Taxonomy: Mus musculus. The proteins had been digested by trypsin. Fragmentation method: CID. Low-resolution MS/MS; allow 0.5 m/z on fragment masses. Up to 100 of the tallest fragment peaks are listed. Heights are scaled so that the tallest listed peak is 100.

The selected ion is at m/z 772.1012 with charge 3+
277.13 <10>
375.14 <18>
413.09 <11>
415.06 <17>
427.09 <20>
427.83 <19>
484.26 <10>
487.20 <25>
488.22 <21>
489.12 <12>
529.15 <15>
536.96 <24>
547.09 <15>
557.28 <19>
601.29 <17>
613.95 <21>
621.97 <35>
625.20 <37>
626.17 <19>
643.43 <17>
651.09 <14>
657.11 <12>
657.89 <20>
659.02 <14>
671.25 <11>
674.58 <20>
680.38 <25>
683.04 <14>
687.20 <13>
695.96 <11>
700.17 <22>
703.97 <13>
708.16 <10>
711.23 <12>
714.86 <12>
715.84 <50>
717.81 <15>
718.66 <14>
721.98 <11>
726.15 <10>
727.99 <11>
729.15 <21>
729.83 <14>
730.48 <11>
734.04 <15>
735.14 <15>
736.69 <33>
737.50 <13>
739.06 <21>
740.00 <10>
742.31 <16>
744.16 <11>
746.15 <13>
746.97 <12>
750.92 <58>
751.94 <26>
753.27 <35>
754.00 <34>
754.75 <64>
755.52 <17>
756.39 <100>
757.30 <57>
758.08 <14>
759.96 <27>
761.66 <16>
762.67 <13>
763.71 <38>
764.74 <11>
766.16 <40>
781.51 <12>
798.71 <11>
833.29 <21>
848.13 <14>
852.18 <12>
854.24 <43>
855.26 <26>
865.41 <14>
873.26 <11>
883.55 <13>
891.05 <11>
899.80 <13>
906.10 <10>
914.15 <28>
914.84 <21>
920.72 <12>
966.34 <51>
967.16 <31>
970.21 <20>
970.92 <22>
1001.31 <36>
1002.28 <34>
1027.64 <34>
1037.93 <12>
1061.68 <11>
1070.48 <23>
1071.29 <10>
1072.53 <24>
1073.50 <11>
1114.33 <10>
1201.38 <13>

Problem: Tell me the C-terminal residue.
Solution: That is arginine (R).

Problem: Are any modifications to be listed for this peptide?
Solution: Yes. What should be reported: a TMT 6/10/11-plex tag on the N-terminus.

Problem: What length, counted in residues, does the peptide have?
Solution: It has 17 residues.

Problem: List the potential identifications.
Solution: [+229.1629]-WLNLPLFEAFTQHLLSR (99%)

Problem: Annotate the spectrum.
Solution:
y3: 375.14
b2: 529.15
y9^2+: 536.96
y10^2+: 601.29
b8^2+: 621.97
y5: 625.20
y5 13C: 626.17
y11^2+: 674.58
y6: 753.27
b4: 756.39
b4 13C: 757.30
prec-H2O^3+: 766.16
b11^2+: 781.51
y7: 854.24
y7 13C: 855.26
b13^2+: 914.15
b6: 966.34
b6 13C: 967.16
y8: 1001.31
b16^2+: 1070.48
y9: 1072.53
y9 13C: 1073.50
y10: 1201.38

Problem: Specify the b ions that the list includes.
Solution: b2, b4, b6, b8, b11, b13 and b16.

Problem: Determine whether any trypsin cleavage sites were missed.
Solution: Zero.